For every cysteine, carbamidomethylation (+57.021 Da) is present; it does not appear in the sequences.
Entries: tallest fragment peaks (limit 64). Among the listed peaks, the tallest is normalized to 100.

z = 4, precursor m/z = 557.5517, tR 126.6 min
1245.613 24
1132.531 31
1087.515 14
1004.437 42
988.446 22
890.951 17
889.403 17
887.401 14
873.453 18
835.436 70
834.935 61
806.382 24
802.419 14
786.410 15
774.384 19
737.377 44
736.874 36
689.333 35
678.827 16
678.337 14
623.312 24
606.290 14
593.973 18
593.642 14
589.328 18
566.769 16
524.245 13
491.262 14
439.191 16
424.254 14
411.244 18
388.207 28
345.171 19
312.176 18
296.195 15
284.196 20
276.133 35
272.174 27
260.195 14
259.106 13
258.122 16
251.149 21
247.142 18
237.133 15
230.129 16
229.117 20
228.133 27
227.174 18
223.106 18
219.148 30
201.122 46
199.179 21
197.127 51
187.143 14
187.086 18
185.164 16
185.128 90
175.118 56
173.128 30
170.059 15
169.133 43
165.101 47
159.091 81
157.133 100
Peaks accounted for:
175.118 y1 +R
312.176 y2 +H
411.244 y3 +V
774.384 y6 +TDF
889.403 y7 +D
1004.437 y8 +D
1132.531 y9 +K
566.769 y9++
1245.613 y10 +L
623.312 y10++
736.874 y12++ +VQ
786.410 y13++ +V
834.935 y14++ +P
185.128 b2 +AL
284.196 b3 +V
835.436 b15++
678.337 y11-H2O++
678.827 y11-NH3++
157.133 a2
296.195 internal PVV
424.254 internal QPVV
737.377 y12++ isotope
Candidate: ALVFQPVVQLKDDTDFVHR 99%
Modifications: none
Calculated monoisotopic mass: 2226.1797 Da
Explained intensity: 44%
Cleavages seen: 14 of 18
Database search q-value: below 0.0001
Source protein: ATP-dependent 6-phosphofructokinase (PFKP, A0A671Z0U7)
Protein positions: 806-824
Taxon: Sparus aurata

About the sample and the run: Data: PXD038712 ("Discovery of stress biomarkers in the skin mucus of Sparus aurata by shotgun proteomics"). Sample organism: Sparus aurata. Digestion enzyme: trypsin. Mass spectrometer used: Q Exactive.